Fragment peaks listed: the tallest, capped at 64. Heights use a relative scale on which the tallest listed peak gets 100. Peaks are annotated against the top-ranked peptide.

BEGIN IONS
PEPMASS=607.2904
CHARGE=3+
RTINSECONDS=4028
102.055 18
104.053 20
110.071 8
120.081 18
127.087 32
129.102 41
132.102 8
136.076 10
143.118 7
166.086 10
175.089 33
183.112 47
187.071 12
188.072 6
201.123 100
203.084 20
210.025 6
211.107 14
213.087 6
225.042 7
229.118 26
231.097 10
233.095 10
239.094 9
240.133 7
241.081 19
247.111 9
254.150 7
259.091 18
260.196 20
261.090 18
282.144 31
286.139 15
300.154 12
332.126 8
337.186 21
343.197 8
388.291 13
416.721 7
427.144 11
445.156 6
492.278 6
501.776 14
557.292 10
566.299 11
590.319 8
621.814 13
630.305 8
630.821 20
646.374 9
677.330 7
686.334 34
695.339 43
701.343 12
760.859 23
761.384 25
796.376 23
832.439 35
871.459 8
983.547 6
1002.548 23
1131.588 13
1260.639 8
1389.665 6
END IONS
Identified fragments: 201.123 a2, 695.339 y12++, 832.439 y7, 686.334 y12-H2O++, 175.089 int. AM-CO, 282.144 b3-H2O, 229.118 b2, 1002.548 y9, 796.376 y14++, 760.859 y13++, 260.196 y2, 630.821 y11++, 104.053 imm(M), 203.084 int. AM, 241.081 int. EE-H2O, 259.091 int. EE, 102.055 a1, 261.090 int. ME, 501.776 y9++, 211.107 b2-H2O, 621.814 y11-H2O++, 388.291 y3, 1131.588 y10, 300.154 b3, 187.071 int. EG, 566.299 y10++, 557.292 y10-H2O++, 231.097 int. EE-CO, 233.095 int. ME-CO, 646.374 y5, 1260.639 y11, 332.126 int. AME, 132.102 y1, 416.721 y7++, 1389.665 y12, 445.156 int. EEEG
Peptide call: EVAMEEEGLADEEKKL
ID confidence: 99%
PTMs: none
Monoisotopic mass: 1818.8557 Da
Share of listed intensity explained: 66%
Precursor neutral mass: 1818.849 Da
Residues the ladder does not order: E1-V2, G8-L9, A10-D11

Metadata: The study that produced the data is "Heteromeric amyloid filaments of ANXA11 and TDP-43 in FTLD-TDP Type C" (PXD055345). The sample material stems from Homo sapiens. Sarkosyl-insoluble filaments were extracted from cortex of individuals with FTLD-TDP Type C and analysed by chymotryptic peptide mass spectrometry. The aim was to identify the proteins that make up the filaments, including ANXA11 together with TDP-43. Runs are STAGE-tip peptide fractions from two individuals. Recorded for this sample: material: prefrontal cortex, sarkosyl-insoluble filament extract; clinical group: FTLD-TDP type C; extract: sarkosyl-insoluble, chymotrypsin digest; fraction: 1. Protease: chymotrypsin. Fragmentation: HCD; instrument: Q Exactive Plus.